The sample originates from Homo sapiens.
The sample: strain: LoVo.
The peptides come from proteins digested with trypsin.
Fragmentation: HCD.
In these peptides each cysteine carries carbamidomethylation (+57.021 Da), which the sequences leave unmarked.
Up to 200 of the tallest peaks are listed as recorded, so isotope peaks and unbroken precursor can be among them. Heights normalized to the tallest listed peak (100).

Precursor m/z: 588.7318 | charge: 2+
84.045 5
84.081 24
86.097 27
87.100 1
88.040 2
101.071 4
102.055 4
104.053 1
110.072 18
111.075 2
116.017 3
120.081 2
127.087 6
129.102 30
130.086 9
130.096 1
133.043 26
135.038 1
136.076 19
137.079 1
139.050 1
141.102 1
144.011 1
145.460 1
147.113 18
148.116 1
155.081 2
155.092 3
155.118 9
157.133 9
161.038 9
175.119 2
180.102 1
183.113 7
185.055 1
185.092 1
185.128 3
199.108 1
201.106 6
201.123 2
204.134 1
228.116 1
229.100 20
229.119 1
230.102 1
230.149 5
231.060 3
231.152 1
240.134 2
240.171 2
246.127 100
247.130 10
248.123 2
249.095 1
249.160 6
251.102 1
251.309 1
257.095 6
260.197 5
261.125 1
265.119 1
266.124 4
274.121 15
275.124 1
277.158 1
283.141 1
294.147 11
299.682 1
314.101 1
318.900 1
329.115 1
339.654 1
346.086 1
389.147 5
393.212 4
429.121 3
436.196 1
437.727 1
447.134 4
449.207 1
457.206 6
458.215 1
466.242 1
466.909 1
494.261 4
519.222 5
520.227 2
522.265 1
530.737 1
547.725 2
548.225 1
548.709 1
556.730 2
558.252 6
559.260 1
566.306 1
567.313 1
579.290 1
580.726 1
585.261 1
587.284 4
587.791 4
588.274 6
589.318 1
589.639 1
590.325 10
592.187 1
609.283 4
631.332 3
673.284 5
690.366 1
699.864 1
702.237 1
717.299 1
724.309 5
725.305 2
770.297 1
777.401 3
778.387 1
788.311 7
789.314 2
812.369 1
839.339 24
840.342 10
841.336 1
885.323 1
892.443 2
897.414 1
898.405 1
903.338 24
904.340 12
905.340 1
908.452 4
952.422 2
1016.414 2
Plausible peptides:
  CLDDDTYM[+15.9949]K - 0.99
Chemical formula: C47H73N11O20S2 | Calculated mass: 1175.4475 Da | Mass error: +1.3 ppm | From protein: Rho GTPase-activating protein 18 (ARHGAP18, Q8N392) | Order not fixed by the main ion series: none
Ion assignments: K-NH3 immonium (84.081); L/I immonium (86.097); L/I immonium iso1 (87.100); D immonium (88.040); M immonium (104.053); y(1)-H2O (129.102); y(1)-NH3 (130.086); a(1) (133.043); Y immonium (136.076); Y immonium iso1 (137.079); y(1) (147.113); y(1) iso1 (148.116); int LD-CO (201.123); int LD (229.119); y(2)-CH4SO (230.149); int DD (231.060); y(2)-CH4SO iso1 (231.152); a(2) (246.127); a(2) iso1 (247.130); int TY (265.119); b(2) (274.121); b(2) iso1 (275.124); y(2) (294.147); int DDD (346.086); b(3) (389.147); y(3)-CH4SO (393.212); int DDDT (447.134); y(3) (457.206); y(4)-CH4SO (494.261); parent-CH4SO^2+ (556.730); y(4) (558.252); y(4) iso1 (559.260); y(5)-CH4SO (609.283); y(5) (673.284); b(6)-H2O (702.237); y(6)-CH4SO (724.309); y(6)-H2O (770.297); y(6) (788.311); y(6) iso1 (789.314); y(7)-CH4SO (839.339); y(7)-CH4SO iso1 (840.342); y(7)-H2O (885.323); y(7) (903.338); y(7) iso1 (904.340); y(7) iso2 (905.340); y(8)-CH4SO (952.422); y(8) (1016.414)